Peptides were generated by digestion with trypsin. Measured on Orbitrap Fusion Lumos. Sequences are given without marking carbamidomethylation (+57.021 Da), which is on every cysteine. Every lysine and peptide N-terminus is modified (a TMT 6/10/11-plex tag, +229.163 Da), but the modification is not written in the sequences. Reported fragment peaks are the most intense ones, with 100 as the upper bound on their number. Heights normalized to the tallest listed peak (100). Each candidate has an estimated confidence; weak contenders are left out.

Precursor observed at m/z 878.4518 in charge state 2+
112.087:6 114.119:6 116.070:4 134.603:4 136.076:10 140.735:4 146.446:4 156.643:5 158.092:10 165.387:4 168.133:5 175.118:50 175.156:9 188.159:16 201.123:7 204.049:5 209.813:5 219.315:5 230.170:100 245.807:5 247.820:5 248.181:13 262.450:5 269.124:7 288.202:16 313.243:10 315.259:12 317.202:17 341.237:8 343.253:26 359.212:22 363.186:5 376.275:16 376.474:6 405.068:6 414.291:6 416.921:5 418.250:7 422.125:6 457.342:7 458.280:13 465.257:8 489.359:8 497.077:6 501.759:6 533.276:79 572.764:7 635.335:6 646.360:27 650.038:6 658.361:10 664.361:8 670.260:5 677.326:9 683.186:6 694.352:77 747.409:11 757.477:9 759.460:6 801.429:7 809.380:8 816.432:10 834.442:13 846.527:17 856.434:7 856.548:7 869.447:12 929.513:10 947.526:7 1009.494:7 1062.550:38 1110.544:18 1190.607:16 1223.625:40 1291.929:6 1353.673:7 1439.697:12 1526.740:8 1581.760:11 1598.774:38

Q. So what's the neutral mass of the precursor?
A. 1754.889 Da = 2 × (m/z − 1.00728).

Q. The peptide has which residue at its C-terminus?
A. That is arginine (R).

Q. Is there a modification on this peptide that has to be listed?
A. No, none.

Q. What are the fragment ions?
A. y1 at 175.118 | y5 at 694.352 | y6 at 809.380 | y8 at 1009.494 | y9 at 1110.544 | y10 at 1223.625 | y12 at 1439.697 | b1 at 317.202 | b2 at 418.250 | b3 at 533.276 | b4 at 646.360 | b5 at 747.409 | b6 at 834.442 | b7 at 947.526 | b8 at 1062.550 | b9 at 1190.607 | b10 at 1353.673 | y1-NH3 at 158.092 | y5-NH3 at 677.326 | b6-H2O at 816.432 | b7-H2O at 929.513 | precursor-H2O++ at 869.447 | SL internal at 201.123 | Imm-R-NH3 at 112.087 | Imm-Y at 136.076 | tag ion at 230.170

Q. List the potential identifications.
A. STDITSLDQYVER [99%]

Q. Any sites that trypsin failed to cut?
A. No, none.

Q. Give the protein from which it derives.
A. Endoplasmin (Hsp90b1, P08113), residues 518 to 530.

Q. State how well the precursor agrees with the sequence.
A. Since the calculated m/z is 878.4518, the error works out to +0.1 ppm.

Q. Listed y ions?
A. y1, y5, y6, y8, y9, y10 and y12.